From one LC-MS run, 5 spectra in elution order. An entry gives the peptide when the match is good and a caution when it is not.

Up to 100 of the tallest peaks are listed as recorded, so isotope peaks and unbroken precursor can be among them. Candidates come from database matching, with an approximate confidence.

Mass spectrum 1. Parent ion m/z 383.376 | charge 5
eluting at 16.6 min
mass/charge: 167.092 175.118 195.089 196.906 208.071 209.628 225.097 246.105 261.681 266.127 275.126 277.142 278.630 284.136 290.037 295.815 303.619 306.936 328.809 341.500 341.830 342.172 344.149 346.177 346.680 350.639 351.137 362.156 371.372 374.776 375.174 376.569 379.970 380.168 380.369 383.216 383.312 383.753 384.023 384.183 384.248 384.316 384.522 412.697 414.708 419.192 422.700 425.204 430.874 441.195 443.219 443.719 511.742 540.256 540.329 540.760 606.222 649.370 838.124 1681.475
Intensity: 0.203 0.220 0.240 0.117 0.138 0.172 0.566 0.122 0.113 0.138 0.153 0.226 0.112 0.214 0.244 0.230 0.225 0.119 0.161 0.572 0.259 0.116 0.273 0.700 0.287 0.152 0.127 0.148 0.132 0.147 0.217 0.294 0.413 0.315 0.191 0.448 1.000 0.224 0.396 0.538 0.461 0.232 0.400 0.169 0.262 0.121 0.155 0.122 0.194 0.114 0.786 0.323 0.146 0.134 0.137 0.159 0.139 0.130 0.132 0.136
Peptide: SHHEDRAGHGHSADRSR via the M+1 peak [90%]
Theoretical neutral mass: 1910.8593 Da | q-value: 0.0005
Peak assignments:
167.092	internal GH-CO
175.118	y1
195.089	internal GH
209.628	y3^2
225.097	b2
246.105	b4^2
266.127	internal AGH
275.126	internal HH
295.815	y8^3
303.619	b5^2
341.500	y9^3
344.149	b3-H2O
346.177	y6^2
346.680	y6^2 isotope
362.156	b3
414.708	y7^2
443.219	y8^2
443.719	y8^2 isotope
511.742	y9^2
540.256	y10^2
540.760	y10^2 isotope
606.222	b5

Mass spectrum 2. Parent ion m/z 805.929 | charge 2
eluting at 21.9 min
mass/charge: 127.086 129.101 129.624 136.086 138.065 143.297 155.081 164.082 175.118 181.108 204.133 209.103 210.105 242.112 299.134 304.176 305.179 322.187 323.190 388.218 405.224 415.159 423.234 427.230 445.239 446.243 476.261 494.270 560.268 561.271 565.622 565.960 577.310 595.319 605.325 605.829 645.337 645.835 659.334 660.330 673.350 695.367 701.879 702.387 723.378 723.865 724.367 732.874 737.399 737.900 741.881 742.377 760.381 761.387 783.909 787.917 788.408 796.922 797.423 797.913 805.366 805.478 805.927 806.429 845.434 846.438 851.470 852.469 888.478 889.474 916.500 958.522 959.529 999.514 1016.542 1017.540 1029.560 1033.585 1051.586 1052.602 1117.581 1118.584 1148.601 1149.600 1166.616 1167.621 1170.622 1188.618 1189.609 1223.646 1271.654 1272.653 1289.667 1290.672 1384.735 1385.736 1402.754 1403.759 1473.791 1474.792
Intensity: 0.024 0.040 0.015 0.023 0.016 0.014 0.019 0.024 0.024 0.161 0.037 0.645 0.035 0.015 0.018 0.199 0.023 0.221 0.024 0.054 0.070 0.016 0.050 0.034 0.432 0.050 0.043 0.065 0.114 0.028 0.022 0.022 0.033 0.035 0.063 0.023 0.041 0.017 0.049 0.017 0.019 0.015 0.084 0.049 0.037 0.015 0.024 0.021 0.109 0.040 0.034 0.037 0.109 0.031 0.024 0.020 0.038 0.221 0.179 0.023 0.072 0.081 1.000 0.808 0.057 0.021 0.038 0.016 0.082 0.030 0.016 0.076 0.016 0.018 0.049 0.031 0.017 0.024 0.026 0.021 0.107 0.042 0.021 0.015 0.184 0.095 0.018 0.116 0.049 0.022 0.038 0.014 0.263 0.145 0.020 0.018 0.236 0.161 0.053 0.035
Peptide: HAITATQKTVDGPSGK [99%]
Theoretical neutral mass: 1609.8424 Da | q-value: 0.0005
Peak assignments:
127.086	internal GP-CO
129.101	y1-H2O
155.081	internal GP
181.108	a2
204.133	y2
209.103	b2
210.105	b2 isotope
242.112	internal GPS
299.134	internal GPSG
304.176	b3-H2O
305.179	b3-H2O isotope
322.187	b3
323.190	b3 isotope
388.218	y4
405.224	b4-H2O
423.234	b4
427.230	y5-H2O
445.239	y5
446.243	y5 isotope
476.261	b5-H2O
494.270	b5
560.268	y6
561.271	y6 isotope
577.310	b6-H2O
595.319	b6
645.337	y13^2
645.835	y13^2 isotope
659.334	y7
701.879	y14^2
702.387	y14^2 isotope
723.378	b7
723.865	b15-H2O^2
724.367	b15-NH3^2
732.874	b15^2
737.399	y15^2
737.900	y15^2 isotope
742.377	y8-H2O
760.381	y8
761.387	y8 isotope
796.922	prec-H2O^2
797.423	prec-H2O^2 isotope
805.927	prec^2
806.429	prec^2 isotope
851.470	b8
852.469	b8 isotope
888.478	y9
889.474	y9 isotope
999.514	y10-NH3
1016.542	y10
1017.540	y10 isotope
1033.585	b10-H2O
1051.586	b10
1117.581	y11
1118.584	y11 isotope
1148.601	b11-H2O
1149.600	b11-H2O isotope
1166.616	b11
1167.621	b11 isotope
1188.618	y12
1271.654	y13-H2O
1272.653	y13-H2O isotope
1289.667	y13
1290.672	y13 isotope
1384.735	y14-H2O
1385.736	y14-H2O isotope
1402.754	y14
1403.759	y14 isotope
1473.791	y15
1474.792	y15 isotope

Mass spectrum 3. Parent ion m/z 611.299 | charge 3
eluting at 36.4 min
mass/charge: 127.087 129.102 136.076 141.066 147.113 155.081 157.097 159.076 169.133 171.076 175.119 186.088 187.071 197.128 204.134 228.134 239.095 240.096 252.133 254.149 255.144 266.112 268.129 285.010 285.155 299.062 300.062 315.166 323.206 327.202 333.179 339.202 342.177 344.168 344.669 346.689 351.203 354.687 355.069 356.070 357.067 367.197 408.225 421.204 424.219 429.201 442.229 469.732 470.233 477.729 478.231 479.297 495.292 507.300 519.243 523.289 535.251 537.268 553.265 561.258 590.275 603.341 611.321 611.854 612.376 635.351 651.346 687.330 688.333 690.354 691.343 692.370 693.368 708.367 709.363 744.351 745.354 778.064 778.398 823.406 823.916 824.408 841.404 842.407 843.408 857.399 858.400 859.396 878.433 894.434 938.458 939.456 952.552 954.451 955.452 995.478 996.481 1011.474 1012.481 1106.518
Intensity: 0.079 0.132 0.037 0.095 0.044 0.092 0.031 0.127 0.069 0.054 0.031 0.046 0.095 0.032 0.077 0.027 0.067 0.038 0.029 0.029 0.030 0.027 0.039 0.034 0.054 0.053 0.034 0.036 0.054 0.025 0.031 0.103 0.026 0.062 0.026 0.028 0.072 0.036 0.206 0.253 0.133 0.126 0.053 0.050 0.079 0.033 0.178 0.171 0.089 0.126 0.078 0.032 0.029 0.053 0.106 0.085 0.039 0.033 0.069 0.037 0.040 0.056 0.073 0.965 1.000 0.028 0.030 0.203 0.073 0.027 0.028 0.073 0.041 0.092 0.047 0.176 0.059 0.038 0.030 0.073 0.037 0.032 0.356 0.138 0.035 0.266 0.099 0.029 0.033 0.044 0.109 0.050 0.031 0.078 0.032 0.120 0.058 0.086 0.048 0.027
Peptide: GEP[Oxidation]GPVGVQGPPGPAGEEGK [50%] / GEPGPVGVQGPP[Oxidation]GPAGEEGK [15%] / GEPGP[Oxidation]VGVQGPPGPAGEEGK [10%]
Too few site-determining ions to place the modification firmly.
Peak assignments for the first candidate:
129.102	y1-H2O
147.113	y1
159.076	a2
187.071	b2
204.134	y2
252.133	internal GPP
254.149	internal GPV
268.129	internal P[Oxidation]GP
285.155	internal GVQ
315.166	y3-H2O
333.179	y3
342.177	internal GVQG
344.168	y7^2
344.669	y7^2 isotope
367.197	internal P[Oxidation]GPV
421.204	y9^2
424.219	internal P[Oxidation]GPVG
469.732	y10^2
470.233	y10^2 isotope
519.243	y5
523.289	internal P[Oxidation]GPVGV
535.251	b6-H2O
553.265	b6
590.275	y6
687.330	y7
688.333	y7 isotope
691.343	b8-H2O
744.351	y8
745.354	y8 isotope
823.406	y18^2
841.404	y9
842.407	y9 isotope
843.408	y9 2nd isotope
894.434	b10
938.458	y10
939.456	y10 isotope
995.478	y11
996.481	y11 isotope
1106.518	y12-NH3

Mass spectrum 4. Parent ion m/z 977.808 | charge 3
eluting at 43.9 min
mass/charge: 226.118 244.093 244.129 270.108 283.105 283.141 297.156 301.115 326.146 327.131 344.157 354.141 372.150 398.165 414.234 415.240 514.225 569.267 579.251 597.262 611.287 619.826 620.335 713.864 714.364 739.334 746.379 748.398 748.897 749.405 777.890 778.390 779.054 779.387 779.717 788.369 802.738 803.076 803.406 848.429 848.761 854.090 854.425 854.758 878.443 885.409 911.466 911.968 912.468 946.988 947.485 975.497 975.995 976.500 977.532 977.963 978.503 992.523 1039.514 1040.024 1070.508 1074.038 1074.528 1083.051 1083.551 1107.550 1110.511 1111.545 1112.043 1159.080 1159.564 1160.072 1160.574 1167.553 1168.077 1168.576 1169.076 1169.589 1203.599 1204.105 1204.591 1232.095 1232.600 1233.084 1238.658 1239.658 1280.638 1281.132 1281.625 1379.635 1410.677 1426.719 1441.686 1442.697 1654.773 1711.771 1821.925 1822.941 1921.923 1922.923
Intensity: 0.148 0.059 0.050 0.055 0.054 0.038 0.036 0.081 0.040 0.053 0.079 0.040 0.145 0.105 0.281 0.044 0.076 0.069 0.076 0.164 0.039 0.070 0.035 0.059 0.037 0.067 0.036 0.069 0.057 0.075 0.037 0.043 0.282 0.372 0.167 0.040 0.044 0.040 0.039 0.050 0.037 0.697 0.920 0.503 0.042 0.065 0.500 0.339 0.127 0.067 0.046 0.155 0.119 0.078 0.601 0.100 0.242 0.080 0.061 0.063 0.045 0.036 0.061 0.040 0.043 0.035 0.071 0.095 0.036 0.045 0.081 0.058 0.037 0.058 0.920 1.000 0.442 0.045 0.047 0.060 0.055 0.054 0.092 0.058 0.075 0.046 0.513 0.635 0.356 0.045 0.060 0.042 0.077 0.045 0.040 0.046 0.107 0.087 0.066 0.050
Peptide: GDAGAPGAP[Oxidation]GSQGAPGLQGMP[Oxidation]GERGAAGLP[Oxidation]GPK [75%]
Peak assignments:
226.118	internal GAP
244.093	b3
283.105	b4-H2O
283.141	internal GAPG
297.156	internal AGAP
301.115	b4
344.157	a5
354.141	b5-H2O
372.150	b5
414.234	y4
415.240	y4 isotope
514.225	internal P[Oxidation]GSQGA
569.267	a8
579.251	b8-H2O
597.262	b8
619.826	y13^2
713.864	y15^2
714.364	y15^2 isotope
777.890	y16^2
778.390	y16^2 isotope
911.466	y19^2
911.968	y19^2 isotope
912.468	y19^2 2nd isotope
946.988	y20^2
947.485	y20^2 isotope
975.497	y21^2
975.995	y21^2 isotope
976.500	y21^2 2nd isotope
1039.514	y22^2
1040.024	y22^2 isotope
1074.038	y23-H2O^2
1074.528	y23-NH3^2
1083.051	y23^2
1083.551	y23^2 isotope
1111.545	y24^2
1112.043	y24^2 isotope
1159.080	y25-H2O^2
1159.564	y25-NH3^2
1160.072	y25-NH3^2 isotope
1160.574	y25-NH3^2 2nd isotope
1168.077	y25^2
1168.576	y25^2 isotope
1169.076	y25^2 2nd isotope
1203.599	y26^2
1204.105	y26^2 isotope
1232.095	y27^2
1232.600	y27^2 isotope
1238.658	y13
1239.658	y13 isotope
1280.638	y28^2
1281.132	y28^2 isotope
1281.625	y28^2 2nd isotope
1426.719	y15
1821.925	y19
1822.941	y19 isotope

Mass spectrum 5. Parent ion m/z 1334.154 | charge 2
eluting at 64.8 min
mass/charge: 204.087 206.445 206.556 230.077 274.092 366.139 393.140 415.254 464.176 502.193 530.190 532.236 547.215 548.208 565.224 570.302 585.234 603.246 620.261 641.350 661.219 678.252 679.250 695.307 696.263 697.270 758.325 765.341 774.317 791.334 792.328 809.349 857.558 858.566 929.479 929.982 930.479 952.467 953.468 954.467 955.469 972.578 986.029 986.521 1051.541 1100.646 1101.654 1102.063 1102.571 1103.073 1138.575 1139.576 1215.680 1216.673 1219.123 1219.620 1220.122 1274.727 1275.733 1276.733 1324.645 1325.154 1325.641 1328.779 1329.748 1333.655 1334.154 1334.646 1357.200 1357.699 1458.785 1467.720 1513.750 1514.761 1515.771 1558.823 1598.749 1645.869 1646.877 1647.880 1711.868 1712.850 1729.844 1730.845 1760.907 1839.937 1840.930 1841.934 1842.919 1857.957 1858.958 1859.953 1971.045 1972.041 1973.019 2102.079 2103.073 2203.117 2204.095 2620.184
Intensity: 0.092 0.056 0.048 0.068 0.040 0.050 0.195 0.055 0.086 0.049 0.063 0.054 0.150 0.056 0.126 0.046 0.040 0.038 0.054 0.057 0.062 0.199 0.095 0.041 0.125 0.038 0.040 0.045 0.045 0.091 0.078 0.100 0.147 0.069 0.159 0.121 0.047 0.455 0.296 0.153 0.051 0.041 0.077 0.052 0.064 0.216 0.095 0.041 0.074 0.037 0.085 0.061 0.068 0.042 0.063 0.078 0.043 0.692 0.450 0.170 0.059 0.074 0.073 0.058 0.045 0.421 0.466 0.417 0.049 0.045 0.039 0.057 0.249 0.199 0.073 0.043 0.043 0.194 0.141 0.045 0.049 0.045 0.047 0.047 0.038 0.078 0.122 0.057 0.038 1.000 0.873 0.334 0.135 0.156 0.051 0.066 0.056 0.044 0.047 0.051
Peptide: NDYATMLPDSTEIDQDTINRIIK via the M+1 peak [99%]
Theoretical neutral mass: 2665.2905 Da | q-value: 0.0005
Peak assignments:
230.077	b2
393.140	b3
464.176	b4
547.215	b5-H2O
548.208	b5-NH3
565.224	b5
678.252	b6-H2O
679.250	b6-H2O isotope
696.263	b6
697.270	b6 isotope
791.334	b7-H2O
792.328	b7-NH3
809.349	b7
857.558	y7
858.566	y7 isotope
929.479	y16^2
929.982	y16^2 isotope
930.479	y16^2 2nd isotope
972.578	y8
986.029	y17^2
1051.541	y18^2
1100.646	y9
1101.654	y9 isotope
1102.063	y19^2
1102.571	y19^2 isotope
1103.073	y19^2 2nd isotope
1215.680	y10
1216.673	y10 isotope
1219.123	y21^2
1219.620	y21^2 isotope
1220.122	y21^2 2nd isotope
1324.645	prec-H2O^2
1325.154	prec-H2O^2 isotope
1333.655	prec^2
1334.154	prec^2 isotope
1334.646	prec^2 2nd isotope
1558.823	y13
1645.869	y14
1646.877	y14 isotope
1647.880	y14 2nd isotope
1760.907	y15
1839.937	y16-H2O
1840.930	y16-NH3
1841.934	y16-NH3 isotope
1857.957	y16
1858.958	y16 isotope
1859.953	y16 2nd isotope
1971.045	y17
1972.041	y17 isotope
2102.079	y18
2103.073	y18 isotope
2203.117	y19

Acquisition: This one is from Homo sapiens. Label-free proteomics of skin biopsies comparing lesional and normally looking (uninvolved) skin of plaque psoriasis patients with skin of healthy volunteers. Each patient gave a paired lesional and uninvolved biopsy; volunteers gave one biopsy each (5 per group). Differentially expressed proteins were examined for metabolic changes and estrogen-responsive proteins. Conditions of this sample: material: healthy skin; clinical group: healthy volunteer. Proteins were cut into peptides with trypsin. These are HCD spectra acquired on Q Exactive.